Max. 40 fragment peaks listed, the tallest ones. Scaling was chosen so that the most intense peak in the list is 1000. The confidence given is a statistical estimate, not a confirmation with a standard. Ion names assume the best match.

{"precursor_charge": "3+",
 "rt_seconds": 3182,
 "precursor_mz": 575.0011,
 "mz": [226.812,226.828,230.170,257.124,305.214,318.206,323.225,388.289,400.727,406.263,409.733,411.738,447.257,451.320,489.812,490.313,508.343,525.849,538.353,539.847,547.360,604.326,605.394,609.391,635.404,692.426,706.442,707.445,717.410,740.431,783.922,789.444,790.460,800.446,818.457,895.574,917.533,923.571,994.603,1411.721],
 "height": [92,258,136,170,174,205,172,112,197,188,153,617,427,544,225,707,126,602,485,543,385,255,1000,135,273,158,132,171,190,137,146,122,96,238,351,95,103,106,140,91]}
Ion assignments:
| m/z | ion |
|---|---|
| 451.320 | y1 +K[TMTpro] |
| 538.353 | y2 +S |
| 635.404 | y3 +P |
| 318.206 | y3²⁺ |
| 692.426 | y4 +G |
| 604.326 | b3 +[TMTpro]-Q[Ammonia-loss]TS |
| 717.410 | b4 +L |
| 818.457 | b5 +T |
| 917.533 | b6 +V |
| 789.444 | y5-NH3 |
| 800.446 | b5-H2O |
| 790.460 | a5 |
| 305.214 | tag ion |
Putative peptide: [TMTpro]-Q[Ammonia-loss]TSLTVNGPSK[TMTpro] (70%)

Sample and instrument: The proteins underwent trypsin digestion. Instrument | Orbitrap Fusion Lumos.